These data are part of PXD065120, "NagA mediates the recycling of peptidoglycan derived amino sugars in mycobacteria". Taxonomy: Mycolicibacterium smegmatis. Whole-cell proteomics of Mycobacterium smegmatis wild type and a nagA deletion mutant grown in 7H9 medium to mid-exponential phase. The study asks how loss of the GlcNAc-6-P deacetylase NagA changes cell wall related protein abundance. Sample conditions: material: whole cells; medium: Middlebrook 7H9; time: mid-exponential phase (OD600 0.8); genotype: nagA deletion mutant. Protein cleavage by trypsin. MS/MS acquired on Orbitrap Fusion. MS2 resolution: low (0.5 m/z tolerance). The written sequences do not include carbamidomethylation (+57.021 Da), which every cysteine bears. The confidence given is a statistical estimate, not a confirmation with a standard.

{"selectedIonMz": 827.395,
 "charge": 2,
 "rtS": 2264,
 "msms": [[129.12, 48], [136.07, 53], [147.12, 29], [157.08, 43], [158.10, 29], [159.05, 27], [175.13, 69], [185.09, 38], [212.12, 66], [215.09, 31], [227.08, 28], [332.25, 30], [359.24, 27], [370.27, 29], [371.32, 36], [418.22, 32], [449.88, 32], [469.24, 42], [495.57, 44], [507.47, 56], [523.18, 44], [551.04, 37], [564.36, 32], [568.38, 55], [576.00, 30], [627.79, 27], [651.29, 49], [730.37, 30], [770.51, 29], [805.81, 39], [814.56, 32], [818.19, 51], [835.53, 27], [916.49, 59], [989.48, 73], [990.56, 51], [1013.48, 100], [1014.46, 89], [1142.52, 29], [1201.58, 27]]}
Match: ALM(ox)AM(ox)STGELAQAAEK, probability 90%
Chemical formula: C67H116N18O26S2 | Monoisotopic mass: 1652.7750 Da | Explained intensity: 21% | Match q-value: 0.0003 | Protein: Homoserine dehydrogenase (MSMEG_4957, A0R221) | Position in protein: 106-121 | Species: Mycolicibacterium smegmatis | Observed mass: 1652.775 Da
Explained peaks: y1-H2O = 129.12 | y1 = 147.12 | a2 = 157.08 | b2 = 185.09 | b3 = 332.25 | y4 = 418.22 | y7 = 730.37 | parent-H2O++ = 818.19 | y9 = 916.49